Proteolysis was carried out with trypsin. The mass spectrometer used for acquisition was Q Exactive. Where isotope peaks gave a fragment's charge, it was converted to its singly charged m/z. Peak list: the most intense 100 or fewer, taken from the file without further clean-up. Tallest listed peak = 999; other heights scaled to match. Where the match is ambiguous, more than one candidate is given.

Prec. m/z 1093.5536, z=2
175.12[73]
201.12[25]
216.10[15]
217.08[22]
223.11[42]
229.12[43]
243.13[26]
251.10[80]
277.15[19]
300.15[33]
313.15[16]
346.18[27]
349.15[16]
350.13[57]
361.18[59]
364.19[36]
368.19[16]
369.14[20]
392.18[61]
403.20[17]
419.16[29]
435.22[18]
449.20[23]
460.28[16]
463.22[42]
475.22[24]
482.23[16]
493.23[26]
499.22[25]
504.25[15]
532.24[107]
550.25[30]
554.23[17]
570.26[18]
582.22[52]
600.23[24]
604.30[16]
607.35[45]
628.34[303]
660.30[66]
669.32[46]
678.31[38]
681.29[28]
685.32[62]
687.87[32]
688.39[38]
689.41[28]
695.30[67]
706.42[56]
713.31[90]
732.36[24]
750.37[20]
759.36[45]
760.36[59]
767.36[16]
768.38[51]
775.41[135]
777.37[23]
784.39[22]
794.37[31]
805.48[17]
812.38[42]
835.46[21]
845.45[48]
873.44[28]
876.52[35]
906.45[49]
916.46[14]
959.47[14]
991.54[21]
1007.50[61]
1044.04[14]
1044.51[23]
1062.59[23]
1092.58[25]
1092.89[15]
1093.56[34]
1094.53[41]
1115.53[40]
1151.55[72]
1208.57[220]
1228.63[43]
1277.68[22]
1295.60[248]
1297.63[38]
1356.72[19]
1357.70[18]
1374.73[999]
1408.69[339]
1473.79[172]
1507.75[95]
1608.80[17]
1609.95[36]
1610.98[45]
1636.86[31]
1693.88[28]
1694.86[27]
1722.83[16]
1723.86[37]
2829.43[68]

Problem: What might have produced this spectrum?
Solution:
1) SYIEGYVPSQADAVVFEALK (0.99)

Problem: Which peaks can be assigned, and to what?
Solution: 460.28: y4, 607.35: y5, 706.42: y6, 805.48: y7, 876.52: y8, 991.54: y9, 1062.59: y10, 1277.68: y12, 1374.73: y13, 687.87: y13++, 1473.79: y14, 1636.86: y15, 1693.88: y16, 251.10: b2, 364.19: b3, 493.23: b4, 550.25: b5, 713.31: b6, 812.38: b7, 1356.72: y13-H2O, 1357.70: y13-NH3, 346.18: b3-H2O, 475.22: b4-H2O, 532.24: b5-H2O, 695.30: b6-H2O, 794.37: b7-H2O, 223.11: a2, 685.32: a6, 784.39: a7, 1093.56: precursor++, 300.15: int(IEG), 313.15: int(PSQ), 350.13: int(EGY), 449.20: int(EGYV), 463.22: int(YIEG), 499.22: int(PSQAD)

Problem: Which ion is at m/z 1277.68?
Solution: It is y12 at m/z 1277.68: the last 12 residues (SQADAVVFEALK), charge 1+.

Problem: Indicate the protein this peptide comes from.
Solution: Elongation factor 1 beta central acidic region eukaryote domain-containing protein (NEMVEDRAFT_v1g173281, A7SQR0), residues 23 to 42.

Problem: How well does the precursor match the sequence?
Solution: From the calculated m/z, 1093.5544, an error of -0.8 ppm follows.